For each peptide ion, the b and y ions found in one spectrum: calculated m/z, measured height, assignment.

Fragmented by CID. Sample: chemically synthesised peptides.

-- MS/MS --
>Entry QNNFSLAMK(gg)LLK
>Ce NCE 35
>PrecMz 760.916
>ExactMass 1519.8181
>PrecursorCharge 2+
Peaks
243.11=0.14 b2
260.20=0.11 y2
357.15=0.09 b3
373.28=0.21 y3
409.25=0.16 y6++
504.22=0.15 b4
509.31=0.12 y8++
574.78=0.13 b9++
582.84=0.14 y9++
591.25=0.01 b5
615.42=0.55 y4
631.32=0.14 b10++
639.87=0.17 y10++
687.86=0.40 b11++
696.89=0.30 y11++
704.34=0.73 b6
746.46=0.74 y5
775.37=0.05 b7
817.50=1.00 y6
906.41=0.10 b8
930.58=0.52 y7
1017.61=0.88 y8
1148.55=0.09 b9
1164.68=0.25 y9
1261.64=0.09 b10
1278.72=0.25 y10
1374.72=0.17 b11
1392.77=0.05 y11

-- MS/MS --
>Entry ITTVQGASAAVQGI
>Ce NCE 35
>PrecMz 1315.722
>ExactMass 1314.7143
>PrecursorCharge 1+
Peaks
558.32=0.07 y6
600.34=0.03 b6
645.36=0.11 y7
671.37=0.09 b7
716.39=0.04 y8
758.40=0.08 b8
773.42=0.17 y9
829.44=0.20 b9
900.48=0.49 b10
901.47=0.31 y10
999.55=0.87 b11
1000.54=0.20 y11
1101.59=0.09 y12
1127.61=1.00 b12
1184.63=0.72 b13
1202.64=0.03 y13

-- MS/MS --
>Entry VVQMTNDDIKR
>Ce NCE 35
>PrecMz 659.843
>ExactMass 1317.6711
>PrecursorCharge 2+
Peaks
199.14=0.08 b2
303.21=0.06 y2
327.20=0.31 b3
416.30=0.21 y3
431.22=0.04 y7++
458.24=0.08 b4
496.75=0.10 y8++
531.32=0.33 y4
559.29=0.08 b5
560.77=1.00 y9++
572.79=0.04 b10++
610.31=0.42 y10++
646.35=0.13 y5
760.39=0.37 y6
788.36=0.06 b7
861.44=0.85 y7
903.39=0.08 b8
992.48=0.83 y8
1016.47=0.06 b9
1120.54=0.33 y9
1144.57=0.04 b10